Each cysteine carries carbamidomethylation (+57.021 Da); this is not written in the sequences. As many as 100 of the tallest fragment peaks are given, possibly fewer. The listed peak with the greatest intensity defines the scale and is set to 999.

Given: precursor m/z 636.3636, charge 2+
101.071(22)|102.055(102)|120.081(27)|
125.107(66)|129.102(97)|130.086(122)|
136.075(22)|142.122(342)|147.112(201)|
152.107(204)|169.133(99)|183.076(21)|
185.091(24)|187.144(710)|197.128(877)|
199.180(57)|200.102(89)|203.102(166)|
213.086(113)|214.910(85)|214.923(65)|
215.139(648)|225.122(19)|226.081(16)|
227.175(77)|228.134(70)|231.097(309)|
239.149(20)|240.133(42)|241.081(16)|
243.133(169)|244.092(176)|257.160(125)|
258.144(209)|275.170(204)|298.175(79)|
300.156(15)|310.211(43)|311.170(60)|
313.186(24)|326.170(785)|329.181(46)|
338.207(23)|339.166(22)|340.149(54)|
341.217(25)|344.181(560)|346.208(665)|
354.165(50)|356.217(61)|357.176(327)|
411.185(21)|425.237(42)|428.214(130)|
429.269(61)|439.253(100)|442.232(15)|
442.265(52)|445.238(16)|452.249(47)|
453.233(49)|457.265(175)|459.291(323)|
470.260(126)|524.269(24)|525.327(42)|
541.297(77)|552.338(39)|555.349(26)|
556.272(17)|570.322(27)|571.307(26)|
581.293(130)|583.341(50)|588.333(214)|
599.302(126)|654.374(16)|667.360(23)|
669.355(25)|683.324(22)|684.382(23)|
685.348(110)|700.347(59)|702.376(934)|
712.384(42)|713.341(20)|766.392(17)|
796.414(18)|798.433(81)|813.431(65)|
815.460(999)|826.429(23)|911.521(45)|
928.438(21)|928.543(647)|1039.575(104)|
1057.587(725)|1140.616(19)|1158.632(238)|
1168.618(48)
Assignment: LTELLNEIAQK (prob. 99%)
Chemical formula: C56H98N14O19
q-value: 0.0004
Order not shown by the fragments: none
Labelled peaks: 101.071 is Q immonium; 102.055 is E immonium; 129.102 is y1-18; 130.086 is y1-17; 147.112 is y1; 187.144 is a2; 197.128 is b2-18; 199.180 is internal LL-28; 200.102 is internal AQ; 203.102 is internal TE-28; 213.086 is internal TE-18; 215.139 is b2; 225.122 is internal EL-18; 226.081 is internal NE-18; 227.175 is internal LL; 228.134 is internal LN; 231.097 is internal TE; 243.133 is internal EL; 244.092 is internal NE; 257.160 is y2-18; 258.144 is y2-17; 275.170 is y2; 313.186 is internal IAQ; 326.170 is b3-18; 329.181 is y3-17; 338.207 is internal ELL-18; 339.166 is internal LNE-18; 341.217 is internal LLN; 344.181 is b3; 346.208 is y3; 356.217 is internal ELL; 357.176 is internal LNE; 428.214 is internal NEIA; 429.269 is a4; 439.253 is b4-18; 442.232 is internal EIAQ; 442.265 is y4-17; 457.265 is b4; 459.291 is y4; 470.260 is internal ELLN; 552.338 is b5-18; 570.322 is y5-18; 571.307 is y5-17; 588.333 is y5; 667.360 is b6-17; 685.348 is y6-17; 702.376 is y6; 796.414 is b7-17; 798.433 is y7-17; 813.431 is b7; 815.460 is y7; 911.521 is y8-17; 928.543 is y8; 1039.575 is y9-18; 1057.587 is y9; 1140.616 is y10-18; 1158.632 is y10

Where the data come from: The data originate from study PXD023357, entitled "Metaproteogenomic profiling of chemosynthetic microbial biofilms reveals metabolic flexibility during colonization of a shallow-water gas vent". Sample details: organism: microbial mat metagenome (Epsilon- and Gammaproteobacteria); material: filamentous microbial biofilm; setting: shallow-water marine gas vent, about 3 m depth; extract: total protein, Laemmli buffer and urea, in-gel trypsin digest; method: label-free nanoLC-MS/MS, C18, Q Exactive HF, data-dependent acquisition. Proteins were subjected to digestion with trypsin.